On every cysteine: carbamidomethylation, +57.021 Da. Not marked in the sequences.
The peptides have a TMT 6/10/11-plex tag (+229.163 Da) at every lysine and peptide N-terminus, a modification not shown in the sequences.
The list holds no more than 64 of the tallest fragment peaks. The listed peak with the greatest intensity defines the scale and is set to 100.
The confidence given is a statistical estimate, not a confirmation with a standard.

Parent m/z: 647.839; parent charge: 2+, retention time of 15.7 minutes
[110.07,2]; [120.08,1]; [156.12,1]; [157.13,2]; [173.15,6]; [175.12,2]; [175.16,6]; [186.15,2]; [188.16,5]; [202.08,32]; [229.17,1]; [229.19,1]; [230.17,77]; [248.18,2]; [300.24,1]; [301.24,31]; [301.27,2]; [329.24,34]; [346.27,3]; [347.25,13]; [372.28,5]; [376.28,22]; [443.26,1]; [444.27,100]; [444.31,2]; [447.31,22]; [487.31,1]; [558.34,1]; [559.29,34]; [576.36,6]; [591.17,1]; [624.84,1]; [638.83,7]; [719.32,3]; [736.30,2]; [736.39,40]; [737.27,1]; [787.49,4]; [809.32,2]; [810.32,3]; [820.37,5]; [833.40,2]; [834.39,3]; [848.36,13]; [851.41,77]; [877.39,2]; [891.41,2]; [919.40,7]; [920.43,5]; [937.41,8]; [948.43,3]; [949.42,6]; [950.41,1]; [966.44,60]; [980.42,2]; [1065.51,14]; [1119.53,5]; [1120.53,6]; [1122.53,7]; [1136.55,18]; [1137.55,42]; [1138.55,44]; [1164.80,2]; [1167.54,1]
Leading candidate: VN[+0.9840]DCEAK - 0.99
Theoretical neutral mass: 1293.6640 Da
Explained intensity: 68%
Cleavages seen: 6 of 6
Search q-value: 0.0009
Protein: Acetate--CoA ligase (acs, A0AAD0YT04)
Position in protein: 163-169
Neutral mass: 1293.663 Da
Residues whose order the peaks leave open: none
Fragment assignments: 230.17 tag ion | 301.24 a1 | 329.24 b1 | 376.28 y1 | 444.27 b2 | 447.31 y2 | 558.34 y3-H2O | 559.29 b3 | 576.36 y3 | 638.83 p-H2O++ | 719.32 b4 | 736.39 y4 | 820.37 a5 | 833.40 y5-H2O | 834.39 y5-NH3 | 848.36 b5 | 851.41 y5 | 891.41 a6 | 919.40 b6 | 948.43 y6-H2O | 949.42 y6-NH3 | 966.44 y6

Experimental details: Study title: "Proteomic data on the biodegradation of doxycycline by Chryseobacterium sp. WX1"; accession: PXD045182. The sample material stems from Chryseobacterium sp. P567. Sample conditions: strain: WX1; material: cells; time: 24 h; medium: doxycycline degradation medium. Protease used: trypsin. Fragment spectra were generated by HCD and measured on Orbitrap Exploris 480.